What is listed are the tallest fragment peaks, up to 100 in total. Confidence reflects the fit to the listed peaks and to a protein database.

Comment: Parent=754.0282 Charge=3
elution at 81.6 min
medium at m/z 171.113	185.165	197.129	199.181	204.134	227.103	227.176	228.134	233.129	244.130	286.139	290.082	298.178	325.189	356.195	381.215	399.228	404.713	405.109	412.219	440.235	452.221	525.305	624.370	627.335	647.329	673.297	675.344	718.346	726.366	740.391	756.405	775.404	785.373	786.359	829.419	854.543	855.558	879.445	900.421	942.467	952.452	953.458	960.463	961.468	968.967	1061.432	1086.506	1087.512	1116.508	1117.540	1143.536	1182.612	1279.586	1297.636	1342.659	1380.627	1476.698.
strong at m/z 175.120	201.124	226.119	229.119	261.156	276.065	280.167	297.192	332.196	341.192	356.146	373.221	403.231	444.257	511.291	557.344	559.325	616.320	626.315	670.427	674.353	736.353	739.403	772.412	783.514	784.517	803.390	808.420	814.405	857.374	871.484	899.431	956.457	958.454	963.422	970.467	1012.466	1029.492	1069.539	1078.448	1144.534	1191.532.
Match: IPSLNVDC[Carbamidomethyl]AVLDC[Carbamidomethyl]EDGVAANK
ID confidence: 98%
Chemical formula: C93H154N26O35S2; Explained intensity: 41%; Bonds covered: 15 of 20; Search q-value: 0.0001; Neutral mass: 2259.063 Da
Fragment matches: int. GVA 228.13; y2-NH3 244.13; y2 261.16; y6++ 280.17; b3 298.18; y3 332.20; int. VAAN 356.20; int. AVLD 399.23; y4 403.23; int. DC[Carbamidomethyl]E 405.11; int. PSLN 412.22; int. PSLNV 511.29; b5 525.31; y6 559.33; b6 624.37; int. PSLNVD 626.32; y7 674.35; b7 739.40; y8-H2O 785.37; y8-NH3 786.36; y8 803.39; b8 899.43; a9 942.47; b9-H2O 952.45; y9 963.42; b9 970.47; y10-NH3 1061.43; b10 1069.54; y10 1078.45; b11 1182.61; y11 1191.53; b12 1297.64
Probably co-isolated: IDRIEESDQGPYAIILAPTR/3 at m/z 753.07, with y1 175.12; b2 229.12; y3 373.22; y4 444.26; y5 557.34; y6 670.43; y7 783.51; y8 854.54; b8 958.45; b9 1086.51; b10 1143.54

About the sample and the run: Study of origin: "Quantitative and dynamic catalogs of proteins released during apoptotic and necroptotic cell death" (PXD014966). Species of origin: Homo sapiens. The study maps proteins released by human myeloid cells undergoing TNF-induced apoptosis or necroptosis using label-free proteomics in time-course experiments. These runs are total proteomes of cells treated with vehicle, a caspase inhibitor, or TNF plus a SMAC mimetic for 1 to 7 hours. The sample: time: 7 h; method: label-free. The sample was digested using trypsin. Ion dissociation was performed by HCD.